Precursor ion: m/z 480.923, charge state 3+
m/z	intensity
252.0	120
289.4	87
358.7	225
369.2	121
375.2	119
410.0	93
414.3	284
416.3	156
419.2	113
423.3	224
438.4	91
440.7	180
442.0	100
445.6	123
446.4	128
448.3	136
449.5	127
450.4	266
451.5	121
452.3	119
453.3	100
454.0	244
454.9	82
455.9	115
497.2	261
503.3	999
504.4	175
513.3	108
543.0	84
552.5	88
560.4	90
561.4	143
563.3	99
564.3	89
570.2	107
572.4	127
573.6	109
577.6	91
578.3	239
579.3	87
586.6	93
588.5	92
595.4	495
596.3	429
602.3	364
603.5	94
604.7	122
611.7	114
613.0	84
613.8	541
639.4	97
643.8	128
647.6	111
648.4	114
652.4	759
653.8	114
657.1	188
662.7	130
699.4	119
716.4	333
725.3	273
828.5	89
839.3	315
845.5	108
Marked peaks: {"y4": 503.3, "y12^2": 652.4, "y11^2": 595.4, "y5": 602.3, "y6": 716.4, "b8": 839.3, "b7": 725.3, "b5": 497.2, "y6^2": 358.7, "y7^2": 423.3, "y4+i": 504.4, "y3": 416.3, "b2": 252.0, "b10^2": 513.3, "y7": 845.5, "y5+i": 603.5}
Sequence: HNSASVENVSLRK [99%]
Modified residues: none; Monoisotopic mass: 1439.7481 Da; Matched intensity: 43%; Backbone bonds with an ion: 8 of 12; Observed mass: 1439.747 Da; Order taken from the database: S3-S5, L11-K13

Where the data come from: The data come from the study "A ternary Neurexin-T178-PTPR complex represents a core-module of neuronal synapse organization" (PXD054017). Species listed for the study: Mus musculus and Rattus norvegicus. Sample conditions: material: brain membrane fraction; treatment: affinity purification with anti-GBRG2; method: Orbitrap Elite, CID top10. For digestion, trypsin was used. Fragment m/z values are accurate only to about 0.5.